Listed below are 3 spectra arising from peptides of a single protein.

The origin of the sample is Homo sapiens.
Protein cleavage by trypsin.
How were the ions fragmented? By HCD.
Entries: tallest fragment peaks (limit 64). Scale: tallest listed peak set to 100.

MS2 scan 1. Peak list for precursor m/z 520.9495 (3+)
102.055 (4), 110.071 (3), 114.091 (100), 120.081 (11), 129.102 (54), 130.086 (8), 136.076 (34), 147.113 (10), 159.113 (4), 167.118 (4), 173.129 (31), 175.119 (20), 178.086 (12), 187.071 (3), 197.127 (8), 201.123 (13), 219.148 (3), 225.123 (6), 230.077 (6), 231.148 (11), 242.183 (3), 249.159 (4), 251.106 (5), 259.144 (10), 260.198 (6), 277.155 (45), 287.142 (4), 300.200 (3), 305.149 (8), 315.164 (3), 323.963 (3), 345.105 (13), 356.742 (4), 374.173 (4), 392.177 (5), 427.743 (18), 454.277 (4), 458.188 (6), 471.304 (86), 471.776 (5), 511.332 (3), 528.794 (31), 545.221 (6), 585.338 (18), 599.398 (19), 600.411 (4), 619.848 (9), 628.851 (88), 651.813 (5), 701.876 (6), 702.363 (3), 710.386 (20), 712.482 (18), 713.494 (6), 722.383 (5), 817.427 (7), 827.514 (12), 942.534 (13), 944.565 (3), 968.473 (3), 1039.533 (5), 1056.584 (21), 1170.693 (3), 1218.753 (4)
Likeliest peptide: (+42.01)-VYSLNDDLKPAKR
Confidence: 0.99
Other contenders: none found
Fragment ions:
- 114.09: a1
- 136.08: Imm-Y
- 173.13: int SL-CO
- 175.12: y1
- 201.12: int SL
- 230.08: int ND
- 277.16: a2
- 287.14: b2-H2O
- 300.20: y5++
- 305.15: b2
- 315.16: int SLN
- 345.11: int NDD
- 356.74: y6++
- 374.17: b3-H2O
- 392.18: b3
- 454.28: y4-NH3
- 458.19: int LNDD
- 471.30: y4
- 471.78: y8++
- 528.79: y9++
- 585.34: y10++
- 599.40: y5
- 619.85: y11-H2O++
- 628.85: y11++
- 701.88: y12-NH3++
- 710.39: y12++
- 712.48: y6
- 827.51: y7
- 942.53: y8
- 1039.53: y9-NH3
- 1056.58: y9

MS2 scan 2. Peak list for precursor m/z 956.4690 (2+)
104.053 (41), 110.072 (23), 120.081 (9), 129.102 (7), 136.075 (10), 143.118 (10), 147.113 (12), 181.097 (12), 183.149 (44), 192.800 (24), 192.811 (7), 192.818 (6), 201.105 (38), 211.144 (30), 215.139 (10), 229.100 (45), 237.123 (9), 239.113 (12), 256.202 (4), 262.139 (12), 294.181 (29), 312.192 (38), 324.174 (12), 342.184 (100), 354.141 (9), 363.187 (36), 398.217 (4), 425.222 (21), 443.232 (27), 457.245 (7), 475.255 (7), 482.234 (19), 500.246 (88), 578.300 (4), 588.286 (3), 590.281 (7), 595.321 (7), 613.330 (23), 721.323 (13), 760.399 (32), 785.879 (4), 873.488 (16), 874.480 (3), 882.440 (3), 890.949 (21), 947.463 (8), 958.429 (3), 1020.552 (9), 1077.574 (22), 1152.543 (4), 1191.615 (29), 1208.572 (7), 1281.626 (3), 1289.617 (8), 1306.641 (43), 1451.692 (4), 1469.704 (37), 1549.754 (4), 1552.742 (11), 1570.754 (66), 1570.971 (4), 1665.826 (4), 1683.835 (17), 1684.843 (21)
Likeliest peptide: MPITYDNGFLFIHTDK
Confidence: 0.99
Other contenders: none found
Fragment ions:
- 104.05: Imm-M
- 110.07: Imm-H
- 120.08: Imm-F
- 129.10: y1-H2O
- 136.08: Imm-Y
- 147.11: y1
- 183.15: int PI-CO
- 201.11: a2
- 211.14: int PI
- 215.14: int IT
- 229.10: b2
- 239.11: int HT
- 262.14: y2
- 294.18: int PIT-H2O
- 312.19: int PIT
- 324.17: b3-H2O
- 342.18: b3
- 354.14: int HTD
- 363.19: y3
- 398.22: int FIH
- 425.22: b4-H2O
- 443.23: b4
- 475.26: int PITY
- 482.23: y4-H2O
- 500.25: y4
- 588.29: b5-H2O
- 590.28: int PITYD
- 595.32: y5-H2O
- 613.33: y5
- 721.32: b6
- 760.40: y6
- 785.88: y13++
- 873.49: y7
- 882.44: y15-NH3++
- 890.95: y15++
- 947.46: p-H2O++
- 1020.55: y8
- 1077.57: y9
- 1152.54: b10
- 1191.62: y10
- 1289.62: y11-NH3
- 1306.64: y11
- 1451.69: y12-H2O
- 1469.70: y12
- 1549.75: b13
- 1552.74: y13-H2O
- 1570.75: y13
- 1665.83: y14-H2O
- 1683.84: y14
- 1684.84: y14 isotope

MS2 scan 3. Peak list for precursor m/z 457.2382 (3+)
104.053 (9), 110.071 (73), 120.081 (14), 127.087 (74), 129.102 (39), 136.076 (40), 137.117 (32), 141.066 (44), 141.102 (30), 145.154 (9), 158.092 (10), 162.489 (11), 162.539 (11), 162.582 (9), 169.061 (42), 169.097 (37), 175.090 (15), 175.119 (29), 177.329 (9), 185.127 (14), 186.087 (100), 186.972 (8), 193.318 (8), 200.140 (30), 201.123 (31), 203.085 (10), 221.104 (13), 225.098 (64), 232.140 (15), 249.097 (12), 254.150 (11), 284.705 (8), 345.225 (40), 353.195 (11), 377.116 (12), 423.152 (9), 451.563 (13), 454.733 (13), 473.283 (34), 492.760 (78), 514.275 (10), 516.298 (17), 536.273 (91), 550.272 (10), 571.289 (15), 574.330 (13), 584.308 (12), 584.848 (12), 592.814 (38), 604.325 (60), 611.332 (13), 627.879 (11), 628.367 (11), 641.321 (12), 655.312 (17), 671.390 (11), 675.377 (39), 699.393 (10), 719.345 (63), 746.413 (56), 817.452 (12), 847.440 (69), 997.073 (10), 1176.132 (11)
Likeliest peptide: ANISHKDMQLGR
Confidence: 0.99
Other contenders: none found
Fragment ions:
- 104.05: Imm-M
- 110.07: Imm-H
- 158.09: a2
- 169.06: b2-NH3
- 175.12: y1
- 186.09: b2
- 201.12: int IS
- 225.10: int SH
- 232.14: y2
- 345.23: y3
- 353.20: int SHK
- 451.56: p-NH3+++
- 473.28: y4
- 492.76: y8++
- 536.27: y9++
- 584.31: y10-NH3++
- 592.81: y10++
- 604.33: y5
- 641.32: y11-NH3++
- 719.35: y6
- 847.44: y7

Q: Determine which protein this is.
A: Complement C5 (C5, P01031).